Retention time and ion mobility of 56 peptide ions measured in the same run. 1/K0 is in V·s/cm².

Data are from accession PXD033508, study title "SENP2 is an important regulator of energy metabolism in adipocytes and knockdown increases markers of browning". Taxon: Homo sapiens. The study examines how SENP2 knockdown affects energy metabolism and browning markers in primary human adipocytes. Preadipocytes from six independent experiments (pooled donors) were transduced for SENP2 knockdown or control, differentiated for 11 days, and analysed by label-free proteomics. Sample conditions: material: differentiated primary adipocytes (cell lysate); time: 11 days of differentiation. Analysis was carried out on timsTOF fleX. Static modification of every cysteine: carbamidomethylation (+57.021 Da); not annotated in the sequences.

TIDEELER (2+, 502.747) RT 11.6 min; 1/K0 = 0.810
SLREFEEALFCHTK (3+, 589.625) RT 52.8 min; 1/K0 = 0.839
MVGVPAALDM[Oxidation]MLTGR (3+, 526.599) RT 73.3 min; 1/K0 = 0.847
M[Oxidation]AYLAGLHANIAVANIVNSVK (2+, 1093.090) RT 59.8 min; 1/K0 = 1.275
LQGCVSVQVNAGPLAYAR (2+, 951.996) RT 41.2 min; 1/K0 = 1.109
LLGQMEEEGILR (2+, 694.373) RT 41.4 min; 1/K0 = 0.958
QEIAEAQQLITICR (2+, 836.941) RT 41.1 min; 1/K0 = 1.041
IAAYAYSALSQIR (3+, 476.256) RT 44.9 min; 1/K0 = 0.804
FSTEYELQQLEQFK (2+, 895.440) RT 59.1 min; 1/K0 = 1.077
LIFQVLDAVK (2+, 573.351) RT 61.1 min; 1/K0 = 0.860
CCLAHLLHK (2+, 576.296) RT 15.2 min; 1/K0 = 0.895
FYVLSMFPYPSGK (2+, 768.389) RT 71.4 min; 1/K0 = 0.995
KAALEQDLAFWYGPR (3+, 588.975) RT 55.0 min; 1/K0 = 0.833
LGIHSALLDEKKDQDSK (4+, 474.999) RT 12.9 min; 1/K0 = 0.741
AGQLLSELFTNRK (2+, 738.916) RT 47.5 min; 1/K0 = 1.005
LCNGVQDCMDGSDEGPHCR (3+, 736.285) RT 9.4 min; 1/K0 = 0.917
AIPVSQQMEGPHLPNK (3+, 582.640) RT 22.0 min; 1/K0 = 0.866
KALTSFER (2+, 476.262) RT 7.0 min; 1/K0 = 0.817
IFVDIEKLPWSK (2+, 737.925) RT 56.9 min; 1/K0 = 1.006
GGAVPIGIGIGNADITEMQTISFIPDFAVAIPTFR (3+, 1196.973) RT 80.7 min; 1/K0 = 1.287
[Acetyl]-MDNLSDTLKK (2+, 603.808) RT 30.1 min; 1/K0 = 0.919
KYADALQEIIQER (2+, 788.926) RT 45.2 min; 1/K0 = 1.018
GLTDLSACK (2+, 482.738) RT 13.3 min; 1/K0 = 0.800
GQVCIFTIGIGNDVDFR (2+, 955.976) RT 67.3 min; 1/K0 = 1.092
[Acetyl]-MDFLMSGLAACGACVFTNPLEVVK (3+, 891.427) RT 81.7 min; 1/K0 = 1.123
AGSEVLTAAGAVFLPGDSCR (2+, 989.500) RT 54.1 min; 1/K0 = 1.133
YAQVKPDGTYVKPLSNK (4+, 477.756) RT 12.0 min; 1/K0 = 0.791
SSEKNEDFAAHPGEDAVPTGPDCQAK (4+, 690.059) RT 12.7 min; 1/K0 = 0.926
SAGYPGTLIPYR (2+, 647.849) RT 36.8 min; 1/K0 = 0.913
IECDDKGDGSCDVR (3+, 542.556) RT 4.8 min; 1/K0 = 0.785
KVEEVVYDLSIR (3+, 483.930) RT 36.5 min; 1/K0 = 0.760
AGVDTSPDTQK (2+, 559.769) RT 4.6 min; 1/K0 = 0.821
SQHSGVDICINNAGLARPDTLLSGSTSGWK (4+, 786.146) RT 47.2 min; 1/K0 = 0.991
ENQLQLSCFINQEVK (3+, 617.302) RT 53.3 min; 1/K0 = 0.861
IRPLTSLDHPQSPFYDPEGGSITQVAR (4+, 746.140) RT 42.7 min; 1/K0 = 0.981
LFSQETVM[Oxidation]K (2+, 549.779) RT 10.7 min; 1/K0 = 0.865
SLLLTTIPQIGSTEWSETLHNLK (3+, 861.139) RT 78.3 min; 1/K0 = 1.090
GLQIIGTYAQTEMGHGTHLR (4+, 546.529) RT 37.5 min; 1/K0 = 0.802
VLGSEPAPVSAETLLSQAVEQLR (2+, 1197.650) RT 79.7 min; 1/K0 = 1.274
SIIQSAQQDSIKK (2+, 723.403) RT 10.4 min; 1/K0 = 0.985
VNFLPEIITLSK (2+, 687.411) RT 72.0 min; 1/K0 = 0.949
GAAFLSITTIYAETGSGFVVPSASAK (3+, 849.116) RT 78.1 min; 1/K0 = 1.069
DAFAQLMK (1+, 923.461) RT 47.9 min; 1/K0 = 0.993
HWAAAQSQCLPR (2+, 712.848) RT 10.9 min; 1/K0 = 0.962
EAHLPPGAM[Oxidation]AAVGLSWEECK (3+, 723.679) RT 37.6 min; 1/K0 = 0.898
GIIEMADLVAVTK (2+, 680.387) RT 62.3 min; 1/K0 = 0.973
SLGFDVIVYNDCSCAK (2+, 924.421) RT 48.9 min; 1/K0 = 1.097
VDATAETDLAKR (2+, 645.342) RT 7.2 min; 1/K0 = 0.942
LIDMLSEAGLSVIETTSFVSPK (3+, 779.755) RT 80.0 min; 1/K0 = 1.047
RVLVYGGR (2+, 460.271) RT 6.7 min; 1/K0 = 0.806
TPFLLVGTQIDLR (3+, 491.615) RT 64.5 min; 1/K0 = 0.796
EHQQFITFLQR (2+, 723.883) RT 39.8 min; 1/K0 = 0.977
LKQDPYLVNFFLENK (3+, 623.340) RT 61.8 min; 1/K0 = 0.784
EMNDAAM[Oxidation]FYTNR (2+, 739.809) RT 23.4 min; 1/K0 = 0.946
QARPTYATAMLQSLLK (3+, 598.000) RT 61.3 min; 1/K0 = 0.875
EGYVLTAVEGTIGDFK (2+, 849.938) RT 68.8 min; 1/K0 = 1.060